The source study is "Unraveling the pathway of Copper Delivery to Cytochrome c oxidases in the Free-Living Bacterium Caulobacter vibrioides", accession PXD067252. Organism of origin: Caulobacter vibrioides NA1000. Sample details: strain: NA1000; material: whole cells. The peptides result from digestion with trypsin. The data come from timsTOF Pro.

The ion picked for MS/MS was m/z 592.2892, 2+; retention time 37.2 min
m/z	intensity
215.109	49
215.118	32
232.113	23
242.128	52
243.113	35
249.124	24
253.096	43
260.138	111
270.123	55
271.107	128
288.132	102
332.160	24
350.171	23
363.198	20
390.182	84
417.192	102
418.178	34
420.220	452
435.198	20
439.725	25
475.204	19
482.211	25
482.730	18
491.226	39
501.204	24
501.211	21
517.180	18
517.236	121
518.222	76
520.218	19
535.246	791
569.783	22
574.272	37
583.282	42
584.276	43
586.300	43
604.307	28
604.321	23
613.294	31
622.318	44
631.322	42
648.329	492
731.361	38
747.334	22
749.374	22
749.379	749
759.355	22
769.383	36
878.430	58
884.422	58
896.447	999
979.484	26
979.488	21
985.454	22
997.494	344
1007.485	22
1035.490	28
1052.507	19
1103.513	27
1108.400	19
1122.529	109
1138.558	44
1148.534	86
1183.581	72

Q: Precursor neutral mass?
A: Taking the proton mass 1.00728 off the m/z and then multiplying by 2 gives 1182.564 Da.

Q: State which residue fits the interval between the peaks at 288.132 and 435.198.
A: Spacing 147.066 -> phenylalanine (F), residue mass 147.068.

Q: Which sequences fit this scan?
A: WTFTIDGTSR (secure)

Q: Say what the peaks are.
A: 249.124 (int TF) | 260.138 (a2) | 270.123 (b2-H2O) | 288.132 (b2) | 332.160 (int TFT-H2O) | 350.171 (int TFT) | 363.198 (y3) | 417.192 (b3-H2O) | 420.220 (y4) | 435.198 (b3) | 439.725 (y8-H2O^2+) | 517.236 (y5-H2O) | 518.222 (y5-NH3) | 535.246 (y5) | 583.282 (precursor-H2O^2+) | 631.322 (b5-H2O) | 648.329 (y6) | 731.361 (y7-H2O) | 749.379 (y7) | 878.430 (y8-H2O) | 896.447 (y8) | 979.484 (y9-H2O) | 997.494 (y9)